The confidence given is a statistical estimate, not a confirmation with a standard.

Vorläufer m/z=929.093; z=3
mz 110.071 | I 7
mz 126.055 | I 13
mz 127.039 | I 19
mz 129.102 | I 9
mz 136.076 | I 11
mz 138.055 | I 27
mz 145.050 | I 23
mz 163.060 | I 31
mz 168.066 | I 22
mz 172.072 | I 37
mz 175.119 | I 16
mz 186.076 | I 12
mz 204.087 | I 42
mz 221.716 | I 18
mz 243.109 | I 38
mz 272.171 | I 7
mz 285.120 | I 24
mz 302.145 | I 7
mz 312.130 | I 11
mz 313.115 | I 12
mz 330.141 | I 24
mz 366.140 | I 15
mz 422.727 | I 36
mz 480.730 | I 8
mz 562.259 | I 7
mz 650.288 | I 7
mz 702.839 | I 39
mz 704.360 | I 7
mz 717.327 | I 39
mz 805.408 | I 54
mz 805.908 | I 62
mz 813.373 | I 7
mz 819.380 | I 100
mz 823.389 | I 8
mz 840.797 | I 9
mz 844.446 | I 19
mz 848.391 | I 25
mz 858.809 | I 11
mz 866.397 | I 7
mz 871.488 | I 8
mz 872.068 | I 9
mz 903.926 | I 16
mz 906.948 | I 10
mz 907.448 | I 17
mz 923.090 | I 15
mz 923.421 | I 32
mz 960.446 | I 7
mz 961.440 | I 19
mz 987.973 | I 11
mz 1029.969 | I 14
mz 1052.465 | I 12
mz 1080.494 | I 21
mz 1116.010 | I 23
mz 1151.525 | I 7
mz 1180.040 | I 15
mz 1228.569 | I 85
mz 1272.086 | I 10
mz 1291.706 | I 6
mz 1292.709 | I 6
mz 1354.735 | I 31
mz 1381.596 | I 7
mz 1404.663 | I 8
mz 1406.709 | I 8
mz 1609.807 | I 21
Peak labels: y23++ at 1228.569; y12++ at 702.839; b3+ at 243.109; b2+ at 172.072; y7++ at 422.727; prec-NH3+++ at 923.421; y24+++ at 848.391; b4+ at 330.141; y20++ at 1116.010; y19++ at 1080.494; y17++ at 961.440; y7+ at 844.446; y1+ at 175.119; y16++ at 903.926; y22++ at 1180.040; prec-H2O+++ at 923.090; y18++ at 1029.969; b4-NH3+ at 313.115; Imm-Y at 136.076; b4-H2O+ at 312.130; y24++ at 1272.086; y25+++ at 872.068; y12+ at 1404.663; a4+ at 302.145; y21++ at 1151.525; b15+ at 1381.596; Imm-H at 110.071
Hits:
* GNASPGAATHDSLSDYGPQDSRPTPMR - 99%
Formula: C114H177N37O43S
Organism: Homo sapiens
Observed mass: 2784.257 Da

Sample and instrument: Sample from Homo sapiens. Sample details: material: kidney tissue; method: LC-MS/MS, Q Exactive HF. Protease used: trypsin. The fragmentation method was HCD.